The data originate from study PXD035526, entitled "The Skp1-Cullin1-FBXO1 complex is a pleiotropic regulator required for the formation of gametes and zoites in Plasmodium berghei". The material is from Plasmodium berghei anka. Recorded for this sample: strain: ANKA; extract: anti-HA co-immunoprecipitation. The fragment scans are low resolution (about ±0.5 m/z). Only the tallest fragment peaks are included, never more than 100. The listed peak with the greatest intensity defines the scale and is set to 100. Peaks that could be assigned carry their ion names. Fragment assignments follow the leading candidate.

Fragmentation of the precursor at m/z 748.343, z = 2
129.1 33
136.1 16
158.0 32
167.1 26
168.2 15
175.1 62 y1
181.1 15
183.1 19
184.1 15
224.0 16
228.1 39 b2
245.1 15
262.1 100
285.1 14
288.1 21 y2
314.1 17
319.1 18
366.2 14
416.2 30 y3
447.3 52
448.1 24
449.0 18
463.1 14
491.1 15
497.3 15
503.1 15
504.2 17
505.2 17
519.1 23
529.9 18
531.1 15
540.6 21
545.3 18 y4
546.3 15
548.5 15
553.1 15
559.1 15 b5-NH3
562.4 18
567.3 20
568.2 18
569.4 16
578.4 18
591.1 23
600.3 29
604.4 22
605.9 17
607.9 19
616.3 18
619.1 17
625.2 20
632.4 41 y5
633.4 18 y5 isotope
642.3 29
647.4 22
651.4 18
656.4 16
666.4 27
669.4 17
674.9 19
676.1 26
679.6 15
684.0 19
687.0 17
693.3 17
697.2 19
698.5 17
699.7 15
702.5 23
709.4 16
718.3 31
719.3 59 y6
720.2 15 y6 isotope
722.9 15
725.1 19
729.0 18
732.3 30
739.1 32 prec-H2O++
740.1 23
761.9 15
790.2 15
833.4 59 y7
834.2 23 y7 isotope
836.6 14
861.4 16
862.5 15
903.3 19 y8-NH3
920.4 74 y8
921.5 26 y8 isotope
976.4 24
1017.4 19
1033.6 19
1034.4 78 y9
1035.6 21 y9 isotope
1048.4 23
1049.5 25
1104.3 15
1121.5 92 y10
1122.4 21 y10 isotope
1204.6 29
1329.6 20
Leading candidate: INM[Oxidation]SNSNSSEQLR, 99%
Modified residues: oxidation on M3